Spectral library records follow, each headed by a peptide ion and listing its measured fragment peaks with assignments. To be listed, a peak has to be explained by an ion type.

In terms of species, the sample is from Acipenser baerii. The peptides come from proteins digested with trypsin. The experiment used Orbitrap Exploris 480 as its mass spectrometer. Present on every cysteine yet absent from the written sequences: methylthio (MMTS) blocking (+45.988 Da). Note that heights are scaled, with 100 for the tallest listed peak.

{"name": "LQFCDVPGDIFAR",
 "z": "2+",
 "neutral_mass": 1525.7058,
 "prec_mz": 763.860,
 "data": {"101.070": [9, "immonium Q"], "120.080": [17, "immonium F"], "169.134": [9, "int VP-CO"], "175.118": [10, "y(1)"], "197.129": [5, "int VP"], "225.124": [9, "b(2)-NH3"], "242.150": [39, "b(2)"], "412.101": [8, "int FCD"], "506.307": [19, "y(4)"], "636.211": [6, "b(5)-NH3"], "775.407": [100, "y(7)"], "874.480": [31, "y(8)"], "989.504": [16, "y(9)"], "1138.499": [28, "y(10)"], "1285.573": [68, "y(11)"]}}
Confidence in the match: 99%